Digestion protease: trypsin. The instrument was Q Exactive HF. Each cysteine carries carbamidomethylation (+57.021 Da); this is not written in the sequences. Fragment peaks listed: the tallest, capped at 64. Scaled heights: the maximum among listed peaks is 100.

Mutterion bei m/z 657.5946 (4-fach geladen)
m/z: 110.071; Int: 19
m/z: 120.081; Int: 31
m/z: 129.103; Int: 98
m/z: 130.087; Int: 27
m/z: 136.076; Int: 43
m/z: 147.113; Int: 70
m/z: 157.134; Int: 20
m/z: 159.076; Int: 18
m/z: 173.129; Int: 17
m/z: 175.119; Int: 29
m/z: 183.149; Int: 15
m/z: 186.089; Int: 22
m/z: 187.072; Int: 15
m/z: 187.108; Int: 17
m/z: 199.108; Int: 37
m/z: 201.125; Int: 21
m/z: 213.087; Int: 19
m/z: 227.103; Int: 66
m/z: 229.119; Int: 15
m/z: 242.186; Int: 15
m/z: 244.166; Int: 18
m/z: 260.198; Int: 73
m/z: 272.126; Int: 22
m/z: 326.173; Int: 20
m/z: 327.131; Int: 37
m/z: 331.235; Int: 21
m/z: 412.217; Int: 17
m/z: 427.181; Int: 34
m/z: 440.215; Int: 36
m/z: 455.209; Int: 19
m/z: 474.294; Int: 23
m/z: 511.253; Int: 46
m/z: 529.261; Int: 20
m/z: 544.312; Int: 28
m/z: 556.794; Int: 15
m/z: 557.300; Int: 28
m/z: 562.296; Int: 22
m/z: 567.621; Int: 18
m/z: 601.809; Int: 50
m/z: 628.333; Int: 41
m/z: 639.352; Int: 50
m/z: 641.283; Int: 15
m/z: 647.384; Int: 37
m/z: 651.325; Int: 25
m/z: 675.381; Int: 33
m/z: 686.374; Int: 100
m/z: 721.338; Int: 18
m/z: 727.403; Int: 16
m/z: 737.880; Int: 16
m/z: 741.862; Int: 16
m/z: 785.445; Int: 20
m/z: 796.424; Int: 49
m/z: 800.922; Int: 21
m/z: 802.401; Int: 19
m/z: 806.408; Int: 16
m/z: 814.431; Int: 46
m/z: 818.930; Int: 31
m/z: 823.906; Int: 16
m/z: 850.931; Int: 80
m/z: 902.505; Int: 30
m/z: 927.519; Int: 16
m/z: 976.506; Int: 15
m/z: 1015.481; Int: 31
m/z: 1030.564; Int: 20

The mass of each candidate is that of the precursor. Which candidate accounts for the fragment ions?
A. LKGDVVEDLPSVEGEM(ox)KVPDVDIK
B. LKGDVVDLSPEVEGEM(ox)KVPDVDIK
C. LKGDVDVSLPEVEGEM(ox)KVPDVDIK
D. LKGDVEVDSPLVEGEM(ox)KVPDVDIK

Candidate C: LKGDVDVSLPEVEGEM(ox)KVPDVDIK. Ion matches (b and y): 7 for A, 12 for B, 14 for C and 8 for D.

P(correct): 0.98
Matched peaks: 686.374 (y6) | 129.103 (y1-H2O) | 850.931 (y15++) | 260.198 (y2) | 147.113 (y1) | 796.424 (b8-H2O) | 814.431 (b8) | 628.333 (b6) | 199.108 (b4-NH3++) | 427.181 (int PDVD) | 818.930 (y15-CH4SO++) | 130.087 (y1-NH3) | 474.294 (y4) | 272.126 (int GDV) | 326.173 (int PEV) | 785.445 (y7) | 802.401 (y14++) | 567.621 (y15+++) | 927.519 (b9) | 737.880 (y13++) | 727.403 (b7) | 242.186 (b2) | 641.283 (int PEVEGE)